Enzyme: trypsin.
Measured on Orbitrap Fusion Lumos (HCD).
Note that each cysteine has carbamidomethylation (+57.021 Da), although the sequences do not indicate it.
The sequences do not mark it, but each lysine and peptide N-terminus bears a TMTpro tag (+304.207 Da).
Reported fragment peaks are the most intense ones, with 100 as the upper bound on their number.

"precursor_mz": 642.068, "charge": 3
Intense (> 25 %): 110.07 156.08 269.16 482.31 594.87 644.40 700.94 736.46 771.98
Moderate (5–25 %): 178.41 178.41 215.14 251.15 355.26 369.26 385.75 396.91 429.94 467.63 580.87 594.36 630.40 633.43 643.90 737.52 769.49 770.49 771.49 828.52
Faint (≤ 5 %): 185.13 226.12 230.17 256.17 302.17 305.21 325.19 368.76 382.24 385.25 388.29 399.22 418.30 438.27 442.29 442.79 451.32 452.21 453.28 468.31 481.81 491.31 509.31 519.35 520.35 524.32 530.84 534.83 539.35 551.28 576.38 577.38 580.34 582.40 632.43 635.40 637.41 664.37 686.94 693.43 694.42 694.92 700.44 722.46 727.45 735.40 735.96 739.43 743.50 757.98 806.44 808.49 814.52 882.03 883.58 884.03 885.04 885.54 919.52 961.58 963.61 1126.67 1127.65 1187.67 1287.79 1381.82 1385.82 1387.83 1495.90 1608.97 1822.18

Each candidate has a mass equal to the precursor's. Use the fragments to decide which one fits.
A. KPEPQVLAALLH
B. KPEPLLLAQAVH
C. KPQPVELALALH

Option A, KPEPQVLAALLH. Matched b and y ions stand at 19 for A, 8 for B and 13 for C.

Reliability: 0.99
Ion assignments: 156.08: y1 +H, 269.16: y2 +L, 382.24: y3 +L, 453.28: y4 +A, 524.32: y5 +A, 637.41: y6 +L, 961.58: y9 +PQV, 1187.67: y11 +PE, 737.52: b1 +K, 369.26: b1²⁺, 963.61: b3 +PE, 482.31: b3²⁺, 530.84: b4²⁺ +P, 594.87: b5²⁺ +Q, 1287.79: b6 +V, 644.40: b6²⁺, 700.94: b7²⁺ +L, 771.98: b9²⁺ +AA, 828.52: b10²⁺ +L, 251.15: y2-H2O, 635.40: b6-H2O²⁺, 727.45: b8-H2O²⁺, 185.13: internal LA, 226.12: internal PQ, 256.17: internal LAA, 325.19: internal PQV, 438.27: internal PQVL, 452.21: internal PEPQ, 509.31: internal PQVLA, 551.28: internal PEPQV, 580.34: internal PQVLAA, 664.37: internal PEPQVL, 110.07: Imm-H, 305.21: intact tag